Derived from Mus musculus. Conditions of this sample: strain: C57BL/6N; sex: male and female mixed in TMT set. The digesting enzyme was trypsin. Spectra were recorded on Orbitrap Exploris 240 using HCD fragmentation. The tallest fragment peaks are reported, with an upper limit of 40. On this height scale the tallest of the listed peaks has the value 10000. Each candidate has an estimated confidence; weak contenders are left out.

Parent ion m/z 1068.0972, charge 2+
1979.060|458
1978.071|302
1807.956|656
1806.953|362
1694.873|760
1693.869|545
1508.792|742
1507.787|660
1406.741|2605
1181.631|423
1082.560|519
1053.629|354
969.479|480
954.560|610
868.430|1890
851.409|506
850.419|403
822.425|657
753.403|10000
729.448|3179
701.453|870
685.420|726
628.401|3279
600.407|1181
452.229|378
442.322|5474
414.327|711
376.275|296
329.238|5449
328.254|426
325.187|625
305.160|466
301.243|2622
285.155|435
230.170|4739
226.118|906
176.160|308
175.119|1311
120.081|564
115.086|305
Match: [TMT6plex]-VLWTPQVLTN[Deamidated]GVQFFR, probability 99%
Monoisotopic mass: 2134.1778 Da
Intensity explained: 93%
Backbone bonds with an ion: 10 of 15
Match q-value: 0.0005
Protein: Galactose mutarotase (Galm, Q8K157)
Position in protein: 116-131
Taxon: Mus musculus
Order taken from the database: P5-Q6, G11-F15
What each peak is:
mz,ion
120.08,Imm-F
175.12,y1
226.12,int. PQ
230.17,intact tag
285.16,int. GVQ
301.24,a1
305.16,y2-NH3
325.19,int. PQV
329.24,b1
414.33,a2
442.32,b2
452.23,y3-NH3
600.41,a3
628.40,b3
701.45,a4
729.45,b4
753.40,y6
851.41,y7-NH3
868.43,y7
954.56,b6
969.48,y8
1053.63,b7
1082.56,y9
1181.63,y10
1406.74,y12
1507.79,y13
1508.79,y13 iso1
1693.87,y14
1694.87,y14 iso1
1806.95,y15
1807.96,y15 iso1